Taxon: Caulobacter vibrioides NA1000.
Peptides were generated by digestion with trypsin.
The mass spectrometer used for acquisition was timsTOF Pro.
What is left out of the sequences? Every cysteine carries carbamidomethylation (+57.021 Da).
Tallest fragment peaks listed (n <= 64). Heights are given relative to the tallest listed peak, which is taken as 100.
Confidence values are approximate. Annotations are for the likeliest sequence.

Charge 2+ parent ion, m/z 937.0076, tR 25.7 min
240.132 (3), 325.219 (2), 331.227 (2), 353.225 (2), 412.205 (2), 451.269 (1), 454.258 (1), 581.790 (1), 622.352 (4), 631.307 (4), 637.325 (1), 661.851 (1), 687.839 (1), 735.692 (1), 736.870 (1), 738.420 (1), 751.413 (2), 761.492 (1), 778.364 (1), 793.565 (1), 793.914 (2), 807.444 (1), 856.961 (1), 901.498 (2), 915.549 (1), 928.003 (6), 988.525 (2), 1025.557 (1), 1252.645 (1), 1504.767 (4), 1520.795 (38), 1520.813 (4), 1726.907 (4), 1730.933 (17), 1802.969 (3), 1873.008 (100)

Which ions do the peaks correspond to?
y7	738.420
y12++	661.851
y14	1520.795
y16	1730.933
y17++	901.498
b3	240.132
b4	353.225
b7	622.352
b10	988.525
b17	1726.907
y4-NH3	451.269
y16-H2O++	856.961
precursor-H2O++	928.003
precursor	1873.008

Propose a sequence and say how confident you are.
AAPIPTAQTHFVNGHALK
Chance of being right: 99%